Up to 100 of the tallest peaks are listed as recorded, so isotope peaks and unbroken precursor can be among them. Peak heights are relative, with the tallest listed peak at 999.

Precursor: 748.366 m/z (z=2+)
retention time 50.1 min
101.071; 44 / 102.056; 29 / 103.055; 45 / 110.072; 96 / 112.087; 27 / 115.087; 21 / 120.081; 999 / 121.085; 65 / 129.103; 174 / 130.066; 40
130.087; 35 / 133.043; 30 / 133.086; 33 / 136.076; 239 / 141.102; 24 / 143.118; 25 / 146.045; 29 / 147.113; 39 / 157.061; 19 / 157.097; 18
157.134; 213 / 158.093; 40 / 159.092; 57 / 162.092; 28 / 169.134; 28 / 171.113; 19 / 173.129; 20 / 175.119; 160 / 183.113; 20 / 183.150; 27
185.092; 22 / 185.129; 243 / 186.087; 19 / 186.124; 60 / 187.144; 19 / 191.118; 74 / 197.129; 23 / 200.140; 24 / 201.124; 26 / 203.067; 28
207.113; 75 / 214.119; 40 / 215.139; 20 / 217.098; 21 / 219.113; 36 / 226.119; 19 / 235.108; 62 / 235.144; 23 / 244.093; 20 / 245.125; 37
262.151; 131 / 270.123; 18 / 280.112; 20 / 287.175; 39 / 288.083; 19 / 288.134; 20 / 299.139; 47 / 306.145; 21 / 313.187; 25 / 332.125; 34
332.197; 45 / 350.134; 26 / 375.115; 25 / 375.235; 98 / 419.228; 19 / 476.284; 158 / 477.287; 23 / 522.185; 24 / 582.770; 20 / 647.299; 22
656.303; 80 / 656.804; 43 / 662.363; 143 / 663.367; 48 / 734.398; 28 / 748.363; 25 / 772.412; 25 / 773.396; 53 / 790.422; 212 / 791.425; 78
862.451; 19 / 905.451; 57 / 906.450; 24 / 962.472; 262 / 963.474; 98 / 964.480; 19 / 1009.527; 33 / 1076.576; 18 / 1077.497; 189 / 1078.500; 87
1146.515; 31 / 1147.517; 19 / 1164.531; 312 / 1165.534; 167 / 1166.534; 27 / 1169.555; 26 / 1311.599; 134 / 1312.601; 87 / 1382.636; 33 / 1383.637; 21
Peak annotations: 101.07 (immonium Q), 112.09 (immonium R-NH3), 120.08 (immonium F), 121.09 (immonium F iso1), 157.13 (a_2), 158.09 (y_1-NH3), 159.09 (immonium W), 173.13 (internal LS-CO), 175.12 (y_1), 183.11 (internal LS-H2O), 185.13 (b_2), 187.14 (internal TL-CO), 191.12 (internal AF-CO), 197.13 (internal TL-H2O), 201.12 (internal LS), 203.07 (internal SD), 207.11 (internal FS-CO), 215.14 (internal TL), 217.10 (internal FS-H2O), 219.11 (internal AF), 235.11 (internal FS), 244.09 (internal DQ), 245.13 (y_2-NH3), 262.15 (y_2), 270.12 (internal WT-H2O), 288.08 (internal DGD), 288.13 (internal WT), 306.15 (internal AFS), 332.13 (internal FSD-H2O), 332.20 (b_3), 350.13 (internal FSD), 375.12 (internal SDGD), 375.24 (y_3), 419.23 (b_4), 476.28 (y_4), 477.29 (y_4 iso1), 582.77 (y_10++), 647.30 (y_11-H2O++), 656.30 (y_11++), 656.80 (y_11++ iso1), 662.36 (y_5), 663.37 (y_5 iso1), 748.36 (prec++), 772.41 (y_6-H2O), 773.40 (y_6-NH3), 790.42 (y_6), 791.43 (y_6 iso1), 905.45 (y_7), 906.45 (y_7 iso1), 962.47 (y_8), 963.47 (y_8 iso1), 964.48 (y_8 iso2), 1077.50 (y_9), 1078.50 (y_9 iso1), 1146.52 (y_10-H2O), 1147.52 (y_10-H2O iso1), 1164.53 (y_10), 1165.53 (y_10 iso1), 1166.53 (y_10 iso2), 1311.60 (y_11), 1312.60 (y_11 iso1), 1382.64 (y_12), 1383.64 (y_12 iso1)
Peptide call: LAFSDGDQWTLSR
How sure: 99%
Molecular formula: C66H98N18O22; Calculated mass: 1494.7103 Da; Explained intensity: 78%; Precursor neutral mass: 1494.717 Da

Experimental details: Species of origin: Homo sapiens. Sample conditions: material: plasma; extract: strong anion exchange eluate, 0.8 M NaCl, chondroitinase ABC; method: Q Exactive, HCD. Which fragmentation method? HCD.